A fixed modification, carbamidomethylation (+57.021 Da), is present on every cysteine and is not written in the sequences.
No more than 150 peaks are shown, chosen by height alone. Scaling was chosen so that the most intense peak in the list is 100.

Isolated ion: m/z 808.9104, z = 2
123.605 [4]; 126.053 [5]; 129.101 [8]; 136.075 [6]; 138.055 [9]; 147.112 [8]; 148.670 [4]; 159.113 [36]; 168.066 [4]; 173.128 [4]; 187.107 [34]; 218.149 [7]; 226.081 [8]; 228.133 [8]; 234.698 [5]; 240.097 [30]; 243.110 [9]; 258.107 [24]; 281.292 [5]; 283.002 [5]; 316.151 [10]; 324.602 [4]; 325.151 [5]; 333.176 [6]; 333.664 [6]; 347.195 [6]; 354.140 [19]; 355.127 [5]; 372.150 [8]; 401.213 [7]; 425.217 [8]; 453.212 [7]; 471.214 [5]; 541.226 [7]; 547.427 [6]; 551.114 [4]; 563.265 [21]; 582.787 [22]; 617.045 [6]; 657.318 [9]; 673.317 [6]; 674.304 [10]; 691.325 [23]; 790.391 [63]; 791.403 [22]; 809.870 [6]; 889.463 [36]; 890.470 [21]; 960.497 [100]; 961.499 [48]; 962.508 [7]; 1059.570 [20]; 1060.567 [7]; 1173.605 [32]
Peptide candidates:
1) SVEQNVAVVQSEEAK (99%)
Molecular formula: C67H113N19O27
Calculated monoisotopic mass: 1615.8053 Da
Precursor error: +0.6 ppm
Cleavages seen: 12 of 14
Neutral mass: 1615.806 Da
Order not shown by the fragments: S1-V2, S11-E12
Assignments:
- y1-H2O, 129.101
- y1, 147.112
- a2, 159.113
- b2, 187.107
- y2, 218.149
- internal-VQ, 228.133
- internal-EQ-H2O, 240.097
- internal-QN, 243.110
- internal-EQ, 258.107
- b3, 316.151
- y3, 347.195
- internal-EQN-H2O, 354.140
- internal-EQN, 372.150
- b5-NH3, 541.226
- y5, 563.265
- b6, 657.318
- y6-H2O, 673.317
- y6-NH3, 674.304
- y6, 691.325
- y7, 790.391
- y8, 889.463
- y8 M+1, 890.470
- y9, 960.497
- y9 M+1, 961.499
- y9 M+2, 962.508
- y10, 1059.570
- y10 M+1, 1060.567
- y11, 1173.605

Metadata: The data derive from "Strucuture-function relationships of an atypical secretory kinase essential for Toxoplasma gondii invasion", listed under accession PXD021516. Derived from Toxoplasma gondii GT1. Protein cleavage by trypsin. The peptides were measured on Q Exactive Plus.